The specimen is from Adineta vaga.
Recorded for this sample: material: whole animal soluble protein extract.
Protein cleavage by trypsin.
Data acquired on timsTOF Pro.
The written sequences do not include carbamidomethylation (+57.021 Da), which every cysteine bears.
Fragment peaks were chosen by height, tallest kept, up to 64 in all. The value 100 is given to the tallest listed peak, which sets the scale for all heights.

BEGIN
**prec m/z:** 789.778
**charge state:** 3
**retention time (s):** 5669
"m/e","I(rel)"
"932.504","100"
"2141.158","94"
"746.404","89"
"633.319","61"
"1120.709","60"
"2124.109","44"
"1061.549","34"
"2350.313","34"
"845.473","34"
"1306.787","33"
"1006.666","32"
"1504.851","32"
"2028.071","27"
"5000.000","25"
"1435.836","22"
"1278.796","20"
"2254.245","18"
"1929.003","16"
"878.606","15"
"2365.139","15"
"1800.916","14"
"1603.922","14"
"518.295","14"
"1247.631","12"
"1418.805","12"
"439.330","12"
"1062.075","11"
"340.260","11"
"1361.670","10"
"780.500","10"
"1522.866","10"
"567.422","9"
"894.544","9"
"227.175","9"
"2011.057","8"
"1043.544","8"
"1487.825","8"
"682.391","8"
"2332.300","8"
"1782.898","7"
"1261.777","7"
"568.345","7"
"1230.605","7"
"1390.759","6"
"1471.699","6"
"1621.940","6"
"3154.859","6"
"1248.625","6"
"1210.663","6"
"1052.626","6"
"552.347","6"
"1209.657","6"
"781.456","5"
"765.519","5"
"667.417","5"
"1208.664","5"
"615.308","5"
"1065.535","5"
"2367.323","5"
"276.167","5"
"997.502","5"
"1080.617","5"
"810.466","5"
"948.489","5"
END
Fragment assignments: 276.167 [y2 +TR], 518.295 [y4 +EI], 633.319 [y5 +D], 746.404 [y6 +L], 845.473 [y7 +V], 932.504 [y8 +S], 1061.549 [y9 +E], 1247.631 [y10 +W], 1361.670 [y11 +N], 1800.916 [y15], 1929.003 [y16 +K], 2028.071 [y17 +V], 2141.158 [y18 +L], 2254.245 [y19 +L], 227.175 [b2 +IL], 340.260 [b3 +L], 439.330 [b4 +V], 567.422 [b5 +K], 765.519 [b7 +PT], 878.606 [b8 +L], 1006.666 [b9 +Q], 1120.709 [b10 +N], 1306.787 [b11 +W], 1435.836 [b12 +E], 1522.866 [b13 +S], 1621.940 [b14 +V], 615.308 [y5-H2O], 1043.544 [y9-H2O], 1230.605 [y10-NH3], 1782.898 [y15-H2O], 2011.057 [y17-NH3], 1062.075 [y18-H2O(2+)], 552.347 [b10-NH3(2+)], 1418.805 [b12-NH3], 1504.851 [b13-H2O], 1603.922 [b14-H2O], 1278.796 [a11], 2367.323 [precursor], 1248.625 [y10 iso1]
Call: ILLVKPTLQNWESVLDEITR
ID confidence: very high
Modified residues: none | Monoisotopic mass: 2366.3209 Da | Share of listed intensity explained: 78% | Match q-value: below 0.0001 | Measured neutral mass: 2366.312 Da | Order not shown by the fragments: P6-T7, E17-I18, T19-R20